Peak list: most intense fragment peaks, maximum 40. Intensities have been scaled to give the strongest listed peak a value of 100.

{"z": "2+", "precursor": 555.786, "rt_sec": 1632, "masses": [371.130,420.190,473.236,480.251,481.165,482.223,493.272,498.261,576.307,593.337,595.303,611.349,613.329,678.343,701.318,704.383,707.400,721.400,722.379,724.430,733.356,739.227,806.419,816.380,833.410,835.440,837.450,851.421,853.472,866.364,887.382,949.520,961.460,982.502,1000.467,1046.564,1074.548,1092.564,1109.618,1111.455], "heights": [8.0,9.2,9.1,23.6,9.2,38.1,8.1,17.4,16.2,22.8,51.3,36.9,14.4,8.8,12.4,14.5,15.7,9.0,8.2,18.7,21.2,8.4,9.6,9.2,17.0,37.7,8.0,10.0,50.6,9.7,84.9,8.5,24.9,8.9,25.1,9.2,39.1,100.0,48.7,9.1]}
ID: QEELLHTQL 99%
Modifications: none
Molecular formula: C48H79N13O17
Calculated monoisotopic mass: 1109.5717 Da
Cleavages seen: 6 of 8
Protein: Dynamin-like GTPase OPA1, mitochondrial (OPA1, O60313)
Precursor neutral mass: 1109.557 Da
Identified fragments: y4+ at 498.261 | y5+ at 611.349 | y6+ at 724.430 | y7+ at 853.472 | y8+ at 982.502 | b7+ at 851.421 | y4-H2O+ at 480.251 | y5-H2O+ at 593.337 | y6-NH3+ at 707.400 | b4-H2O+ at 482.223 | b5-H2O+ at 595.303 | b6-NH3+ at 733.356 | b7-H2O+ at 833.410 | b8-H2O+ at 961.460 | ELLH internal at 493.272

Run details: Organism: Homo sapiens. Sample conditions: material: pleural effusion cells; clinical group: epithelioid malignant pleural mesothelioma; extract: HLA class I peptides (W6/32 immunoprecipitation). The peptides were measured without protease digestion. The measurements were made on Bruker Daltonics timsTOF series.